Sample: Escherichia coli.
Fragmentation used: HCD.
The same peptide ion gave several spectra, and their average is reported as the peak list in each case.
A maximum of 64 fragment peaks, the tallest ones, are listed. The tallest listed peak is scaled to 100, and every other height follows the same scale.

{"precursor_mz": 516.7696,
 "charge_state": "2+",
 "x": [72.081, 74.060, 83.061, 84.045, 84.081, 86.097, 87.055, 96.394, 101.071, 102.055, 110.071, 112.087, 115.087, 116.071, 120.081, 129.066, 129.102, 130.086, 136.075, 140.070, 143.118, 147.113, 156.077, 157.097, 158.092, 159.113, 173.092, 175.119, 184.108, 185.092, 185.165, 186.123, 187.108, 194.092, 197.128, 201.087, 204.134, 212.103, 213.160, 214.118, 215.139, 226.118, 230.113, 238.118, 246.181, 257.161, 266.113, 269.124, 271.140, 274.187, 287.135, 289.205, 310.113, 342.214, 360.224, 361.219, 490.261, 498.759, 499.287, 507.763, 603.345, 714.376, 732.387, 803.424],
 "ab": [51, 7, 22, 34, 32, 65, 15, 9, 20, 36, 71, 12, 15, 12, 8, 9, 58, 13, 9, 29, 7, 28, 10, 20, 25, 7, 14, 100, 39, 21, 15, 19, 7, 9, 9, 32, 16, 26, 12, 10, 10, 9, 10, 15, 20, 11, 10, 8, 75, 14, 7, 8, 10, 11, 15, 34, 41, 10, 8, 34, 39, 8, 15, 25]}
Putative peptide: QTAEIESVR - almost certain
Modified residues: none | Chemical formula: C42H73N13O17 | Calculated mass: 1031.5247 Da | Bond coverage: 7 of 8 | Residues whose order the peaks leave open: Q1-T2
Assigned peaks:
72.08,imm(V)
74.06,imm(T)
84.05,imm(E-H2O)
86.10,imm(L/I)
101.07,a1
102.06,imm(E)
112.09,imm(R-NH3)
158.09,y1-NH3
175.12,y1
212.10,b2-H2O
230.11,b2
257.16,y2-NH3
274.19,y2
361.22,y3
490.26,y4
507.76,prec-H2O²⁺
603.35,y5
714.38,y6-H2O
732.39,y6
803.42,y7